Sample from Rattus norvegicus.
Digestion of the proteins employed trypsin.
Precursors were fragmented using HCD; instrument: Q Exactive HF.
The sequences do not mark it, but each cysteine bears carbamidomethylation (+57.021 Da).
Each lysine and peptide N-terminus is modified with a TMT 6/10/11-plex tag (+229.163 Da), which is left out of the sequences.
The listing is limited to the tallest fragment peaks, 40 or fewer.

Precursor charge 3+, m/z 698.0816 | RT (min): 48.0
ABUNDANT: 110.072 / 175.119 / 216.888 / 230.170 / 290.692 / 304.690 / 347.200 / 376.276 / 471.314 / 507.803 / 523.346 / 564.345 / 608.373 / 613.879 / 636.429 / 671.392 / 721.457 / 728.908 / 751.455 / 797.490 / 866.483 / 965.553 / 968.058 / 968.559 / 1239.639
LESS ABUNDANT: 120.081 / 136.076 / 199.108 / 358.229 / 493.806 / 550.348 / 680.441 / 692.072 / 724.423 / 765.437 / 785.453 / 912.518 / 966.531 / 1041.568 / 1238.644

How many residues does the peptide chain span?
Peptide length = 12 residues.

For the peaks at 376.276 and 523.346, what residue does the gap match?
Between the peaks lies a gap of 147.070, matching phenylalanine (F), for which the residue mass is 147.068.

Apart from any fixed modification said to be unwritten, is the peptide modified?
Negative.

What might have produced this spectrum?
KSPNELVDDLFK
Match probability: 0.99

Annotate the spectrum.
ion	m/z
y1	376.276
y2	523.346
y3	636.429
y4	751.455
y5	866.483
y6	965.553
b5++	507.803
b6++	564.345
b7++	613.879
b8++	671.392
b9++	728.908
b10++	785.453
precursor-H2O+++	692.072
imm(F)	120.081
whole tag	230.170